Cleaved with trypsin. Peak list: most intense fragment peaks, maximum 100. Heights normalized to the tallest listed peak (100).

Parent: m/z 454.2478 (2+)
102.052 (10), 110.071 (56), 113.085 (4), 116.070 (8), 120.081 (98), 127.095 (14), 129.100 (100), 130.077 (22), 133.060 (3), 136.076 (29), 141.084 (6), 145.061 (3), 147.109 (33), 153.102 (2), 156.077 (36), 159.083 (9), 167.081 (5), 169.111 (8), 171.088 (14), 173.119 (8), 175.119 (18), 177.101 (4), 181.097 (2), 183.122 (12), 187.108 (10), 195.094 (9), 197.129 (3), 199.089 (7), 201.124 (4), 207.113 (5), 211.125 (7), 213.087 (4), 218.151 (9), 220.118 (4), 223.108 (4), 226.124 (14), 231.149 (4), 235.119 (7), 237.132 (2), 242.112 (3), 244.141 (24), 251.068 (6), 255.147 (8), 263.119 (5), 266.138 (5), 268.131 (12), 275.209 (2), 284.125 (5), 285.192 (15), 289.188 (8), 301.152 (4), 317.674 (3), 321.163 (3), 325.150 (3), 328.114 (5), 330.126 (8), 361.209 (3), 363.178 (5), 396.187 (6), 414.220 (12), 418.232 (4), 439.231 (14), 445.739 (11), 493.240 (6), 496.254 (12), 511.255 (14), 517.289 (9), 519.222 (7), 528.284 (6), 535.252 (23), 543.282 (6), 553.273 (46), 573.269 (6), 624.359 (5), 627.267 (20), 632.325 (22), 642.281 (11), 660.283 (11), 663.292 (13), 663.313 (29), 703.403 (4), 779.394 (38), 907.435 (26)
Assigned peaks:
- y2, 218.15
- y3, 289.19
- y4, 418.23
- y6, 632.33
- y7, 779.39
- y2-NH3, 201.12
- b5-H2O++, 301.15
- precursor-NH3++, 445.74
- imm F, 120.08
Peptide matches:
1. KFDVEAAK, confident
Mods: none; Chemical formula: C41H66N10O13; Monoisotopic mass: 906.4811 Da; Cleavages seen: 5 of 7; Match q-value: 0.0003; Neutral mass: 906.481 Da; Order not shown by the fragments: D3-V4, A7-K8